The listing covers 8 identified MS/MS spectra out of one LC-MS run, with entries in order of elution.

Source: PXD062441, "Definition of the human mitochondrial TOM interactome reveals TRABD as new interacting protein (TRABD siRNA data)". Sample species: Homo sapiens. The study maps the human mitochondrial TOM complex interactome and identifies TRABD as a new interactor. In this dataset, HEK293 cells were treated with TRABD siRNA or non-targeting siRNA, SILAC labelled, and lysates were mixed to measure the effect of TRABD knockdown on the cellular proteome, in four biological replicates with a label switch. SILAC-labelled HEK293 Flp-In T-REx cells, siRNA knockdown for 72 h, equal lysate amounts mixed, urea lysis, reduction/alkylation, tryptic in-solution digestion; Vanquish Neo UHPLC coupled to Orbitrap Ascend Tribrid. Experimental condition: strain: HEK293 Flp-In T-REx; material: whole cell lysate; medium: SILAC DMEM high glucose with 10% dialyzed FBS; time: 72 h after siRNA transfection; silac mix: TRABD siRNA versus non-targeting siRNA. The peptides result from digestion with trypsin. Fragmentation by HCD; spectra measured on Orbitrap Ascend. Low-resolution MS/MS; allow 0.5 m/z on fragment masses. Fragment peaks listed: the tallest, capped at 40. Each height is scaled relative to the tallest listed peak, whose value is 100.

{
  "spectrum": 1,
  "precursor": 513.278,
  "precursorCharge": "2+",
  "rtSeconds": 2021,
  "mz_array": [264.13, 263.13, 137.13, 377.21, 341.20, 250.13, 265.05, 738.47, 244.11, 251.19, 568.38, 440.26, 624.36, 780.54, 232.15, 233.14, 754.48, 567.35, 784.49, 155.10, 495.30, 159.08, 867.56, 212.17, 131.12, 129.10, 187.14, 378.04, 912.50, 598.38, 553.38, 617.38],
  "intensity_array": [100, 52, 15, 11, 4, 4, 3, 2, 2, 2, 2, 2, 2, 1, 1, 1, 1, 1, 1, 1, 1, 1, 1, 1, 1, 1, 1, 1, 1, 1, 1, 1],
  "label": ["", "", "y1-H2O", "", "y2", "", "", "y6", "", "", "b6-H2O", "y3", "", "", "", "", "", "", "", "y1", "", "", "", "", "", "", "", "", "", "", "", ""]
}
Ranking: {"ASENAIVWK[Label:13C(6)15N(2)]": 0.90}

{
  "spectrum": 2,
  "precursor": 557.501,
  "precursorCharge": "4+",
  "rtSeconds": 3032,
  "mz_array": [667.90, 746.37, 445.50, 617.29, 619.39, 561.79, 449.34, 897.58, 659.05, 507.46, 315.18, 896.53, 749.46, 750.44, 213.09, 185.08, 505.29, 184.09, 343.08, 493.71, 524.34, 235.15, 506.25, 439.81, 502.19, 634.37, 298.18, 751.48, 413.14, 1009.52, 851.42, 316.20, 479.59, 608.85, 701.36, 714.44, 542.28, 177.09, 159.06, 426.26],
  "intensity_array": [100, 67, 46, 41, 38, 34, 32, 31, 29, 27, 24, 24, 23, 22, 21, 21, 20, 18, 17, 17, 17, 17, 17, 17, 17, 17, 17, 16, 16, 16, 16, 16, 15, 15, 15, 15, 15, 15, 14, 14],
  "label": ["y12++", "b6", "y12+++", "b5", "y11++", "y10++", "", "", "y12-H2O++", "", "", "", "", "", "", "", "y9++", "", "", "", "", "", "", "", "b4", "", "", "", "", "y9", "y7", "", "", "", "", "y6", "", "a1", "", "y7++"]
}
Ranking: {"[Carbamidomethyl]-FPAEDEFPDLSAHNNHMAK": 0.90}

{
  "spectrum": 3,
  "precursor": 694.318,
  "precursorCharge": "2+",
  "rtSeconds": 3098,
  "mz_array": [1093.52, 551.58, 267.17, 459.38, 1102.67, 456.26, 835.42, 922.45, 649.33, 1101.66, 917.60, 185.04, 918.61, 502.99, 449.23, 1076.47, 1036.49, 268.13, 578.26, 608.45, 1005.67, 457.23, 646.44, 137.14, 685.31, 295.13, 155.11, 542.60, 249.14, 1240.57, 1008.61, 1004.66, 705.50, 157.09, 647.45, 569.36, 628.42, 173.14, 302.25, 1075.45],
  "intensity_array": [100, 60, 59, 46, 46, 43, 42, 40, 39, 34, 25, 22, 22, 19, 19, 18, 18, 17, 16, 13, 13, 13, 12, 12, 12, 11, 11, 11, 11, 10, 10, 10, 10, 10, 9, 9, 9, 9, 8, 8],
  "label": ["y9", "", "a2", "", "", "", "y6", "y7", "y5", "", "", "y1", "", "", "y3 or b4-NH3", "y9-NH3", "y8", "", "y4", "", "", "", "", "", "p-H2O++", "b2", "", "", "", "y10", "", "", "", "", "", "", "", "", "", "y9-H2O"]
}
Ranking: {"FFGNSWAETYR[Label:13C(6)15N(4)]": 0.99}

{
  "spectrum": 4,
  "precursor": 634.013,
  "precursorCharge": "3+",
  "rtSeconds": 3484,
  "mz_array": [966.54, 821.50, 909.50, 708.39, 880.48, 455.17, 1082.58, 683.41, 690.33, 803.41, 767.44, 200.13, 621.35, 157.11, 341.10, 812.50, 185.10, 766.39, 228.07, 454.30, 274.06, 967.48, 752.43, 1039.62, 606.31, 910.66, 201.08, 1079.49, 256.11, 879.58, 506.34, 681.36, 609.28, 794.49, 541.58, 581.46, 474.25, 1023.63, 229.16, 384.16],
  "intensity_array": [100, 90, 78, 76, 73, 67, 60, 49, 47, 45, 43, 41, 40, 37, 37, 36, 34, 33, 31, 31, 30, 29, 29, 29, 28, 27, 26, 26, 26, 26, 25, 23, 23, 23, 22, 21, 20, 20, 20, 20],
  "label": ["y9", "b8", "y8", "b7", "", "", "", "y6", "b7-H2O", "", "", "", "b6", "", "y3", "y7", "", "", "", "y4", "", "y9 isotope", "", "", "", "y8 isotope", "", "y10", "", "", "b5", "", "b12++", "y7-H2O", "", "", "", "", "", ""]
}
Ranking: {"HLVGVDSLIGPETQIGEK[Label:13C(6)15N(2)]": 0.99}

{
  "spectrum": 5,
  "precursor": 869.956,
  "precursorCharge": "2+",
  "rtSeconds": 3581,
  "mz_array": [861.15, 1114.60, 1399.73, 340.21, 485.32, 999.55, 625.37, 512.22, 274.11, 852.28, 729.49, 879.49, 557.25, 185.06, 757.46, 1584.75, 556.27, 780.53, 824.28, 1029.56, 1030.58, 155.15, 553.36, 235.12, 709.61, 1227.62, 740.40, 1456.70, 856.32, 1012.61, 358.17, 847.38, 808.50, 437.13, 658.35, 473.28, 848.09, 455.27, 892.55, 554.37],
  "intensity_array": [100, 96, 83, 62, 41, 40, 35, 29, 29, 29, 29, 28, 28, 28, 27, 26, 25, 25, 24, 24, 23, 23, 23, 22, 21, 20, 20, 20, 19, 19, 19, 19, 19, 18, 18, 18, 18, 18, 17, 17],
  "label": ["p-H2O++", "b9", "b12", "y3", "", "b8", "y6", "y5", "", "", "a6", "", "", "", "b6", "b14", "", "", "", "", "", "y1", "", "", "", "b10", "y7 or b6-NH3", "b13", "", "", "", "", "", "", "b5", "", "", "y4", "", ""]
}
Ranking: {"R[Label:13C(6)15N(4)]YTLNVLEDLGDGQK[Label:13C(6)15N(2)]": 0.99}

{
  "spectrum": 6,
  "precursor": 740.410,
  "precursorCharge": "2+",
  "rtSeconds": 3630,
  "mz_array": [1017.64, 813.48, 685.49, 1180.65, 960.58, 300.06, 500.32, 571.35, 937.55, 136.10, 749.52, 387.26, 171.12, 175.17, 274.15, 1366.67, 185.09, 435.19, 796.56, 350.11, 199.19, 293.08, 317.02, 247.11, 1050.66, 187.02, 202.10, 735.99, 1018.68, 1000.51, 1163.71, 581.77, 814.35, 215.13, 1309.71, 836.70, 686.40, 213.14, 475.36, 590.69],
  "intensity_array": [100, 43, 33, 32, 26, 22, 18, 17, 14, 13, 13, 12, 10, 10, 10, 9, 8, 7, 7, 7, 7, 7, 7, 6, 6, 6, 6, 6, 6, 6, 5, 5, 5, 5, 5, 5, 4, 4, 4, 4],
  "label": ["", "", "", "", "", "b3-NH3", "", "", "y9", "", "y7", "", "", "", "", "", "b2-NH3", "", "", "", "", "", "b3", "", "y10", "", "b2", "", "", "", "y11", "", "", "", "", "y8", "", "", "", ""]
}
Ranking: {"NSDLLTSPDVGLLK[Label:13C(6)15N(2)]": 0.90}

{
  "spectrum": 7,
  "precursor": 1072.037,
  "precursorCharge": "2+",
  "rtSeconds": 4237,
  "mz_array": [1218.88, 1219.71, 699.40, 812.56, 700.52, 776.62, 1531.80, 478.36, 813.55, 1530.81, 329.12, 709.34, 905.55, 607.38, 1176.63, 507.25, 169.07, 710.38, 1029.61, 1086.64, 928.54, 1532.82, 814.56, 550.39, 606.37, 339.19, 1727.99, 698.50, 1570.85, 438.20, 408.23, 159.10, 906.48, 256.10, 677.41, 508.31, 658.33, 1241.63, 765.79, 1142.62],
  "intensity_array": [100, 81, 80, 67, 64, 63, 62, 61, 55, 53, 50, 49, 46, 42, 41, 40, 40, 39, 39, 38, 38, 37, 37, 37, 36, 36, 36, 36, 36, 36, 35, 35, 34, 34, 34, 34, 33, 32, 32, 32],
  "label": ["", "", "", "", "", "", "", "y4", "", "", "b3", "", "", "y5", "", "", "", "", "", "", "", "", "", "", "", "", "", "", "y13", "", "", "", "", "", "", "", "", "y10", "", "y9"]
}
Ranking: {"NVDMLSELVQEYDEPILK[Label:13C(6)15N(2)]": 0.90}

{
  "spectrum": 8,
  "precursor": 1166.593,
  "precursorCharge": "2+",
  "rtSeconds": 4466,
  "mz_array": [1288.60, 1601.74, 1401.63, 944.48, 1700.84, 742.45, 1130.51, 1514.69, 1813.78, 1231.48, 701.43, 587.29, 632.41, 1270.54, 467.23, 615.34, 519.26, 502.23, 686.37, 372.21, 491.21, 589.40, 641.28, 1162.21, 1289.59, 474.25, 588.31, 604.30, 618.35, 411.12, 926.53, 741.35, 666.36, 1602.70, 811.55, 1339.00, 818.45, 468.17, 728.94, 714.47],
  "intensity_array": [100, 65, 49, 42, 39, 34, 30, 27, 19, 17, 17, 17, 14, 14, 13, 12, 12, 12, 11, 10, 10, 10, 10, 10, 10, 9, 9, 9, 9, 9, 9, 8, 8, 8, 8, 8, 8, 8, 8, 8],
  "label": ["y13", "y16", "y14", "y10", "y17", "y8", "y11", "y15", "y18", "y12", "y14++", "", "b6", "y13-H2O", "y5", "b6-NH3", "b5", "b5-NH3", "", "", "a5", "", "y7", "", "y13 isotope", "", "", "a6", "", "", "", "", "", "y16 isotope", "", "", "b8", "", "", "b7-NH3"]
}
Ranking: {"FSGNLLVSLLGTWSDTSSGGPAR[Label:13C(6)15N(4)]": 0.99}